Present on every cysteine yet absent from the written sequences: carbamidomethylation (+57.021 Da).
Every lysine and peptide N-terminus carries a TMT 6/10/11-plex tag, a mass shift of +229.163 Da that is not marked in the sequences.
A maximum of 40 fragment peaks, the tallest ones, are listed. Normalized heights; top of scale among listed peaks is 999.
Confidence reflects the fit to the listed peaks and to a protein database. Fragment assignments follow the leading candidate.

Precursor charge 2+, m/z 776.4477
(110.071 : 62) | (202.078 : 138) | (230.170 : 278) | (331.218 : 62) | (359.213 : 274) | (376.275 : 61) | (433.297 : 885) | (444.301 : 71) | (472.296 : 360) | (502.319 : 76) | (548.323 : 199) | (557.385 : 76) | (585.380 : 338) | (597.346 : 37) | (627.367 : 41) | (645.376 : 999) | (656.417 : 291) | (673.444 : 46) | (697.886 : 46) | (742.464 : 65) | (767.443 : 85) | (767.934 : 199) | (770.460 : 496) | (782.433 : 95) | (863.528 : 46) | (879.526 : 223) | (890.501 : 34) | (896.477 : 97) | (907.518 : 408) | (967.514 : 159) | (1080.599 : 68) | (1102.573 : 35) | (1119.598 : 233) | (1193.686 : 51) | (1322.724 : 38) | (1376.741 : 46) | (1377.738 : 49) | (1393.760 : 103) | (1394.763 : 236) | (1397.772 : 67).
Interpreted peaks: 376.275 = y1, 433.297 = y2, 548.323 = y3, 645.376 = y4, 782.433 = y5, 896.477 = y6, 967.514 = y7, 1080.599 = y8, 1193.686 = y9, 597.346 = y9++, 359.213 = b1, 472.296 = b2, 585.380 = b3, 656.417 = b4, 770.460 = b5, 907.518 = b6, 1119.598 = b8, 627.367 = y4-H2O, 1102.573 = b8-NH3, 331.218 = a1, 444.301 = a2, 557.385 = a3, 742.464 = a5, 879.526 = a6, 767.443 = precursor-H2O++, 767.934 = precursor-NH3++, 110.071 = immonium H, 230.170 = cleaved tag
Likeliest peptide: ELIANHPN[Deamidated]GK
Certainty: firm, 99%
PTMs: deamidation on N8 | Calculated monoisotopic mass: 1550.8822 Da | Precursor error: -0.9 ppm | Bond coverage: 9 of 9 | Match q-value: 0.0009 | Protein match: Pyruvate kinase (pyk, A0A411DI40) | Residues: 207-216 | Neutral mass: 1550.881 Da | Stretches of unproven order: none

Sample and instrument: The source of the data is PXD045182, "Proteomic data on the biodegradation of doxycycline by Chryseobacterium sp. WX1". This sample is of Chryseobacterium sp. P567 origin. The sample: strain: WX1; material: cells; time: 24 h; medium: doxycycline degradation medium. Proteins were digested with trypsin. Note that the data were acquired on Orbitrap Exploris 480 with HCD fragmentation.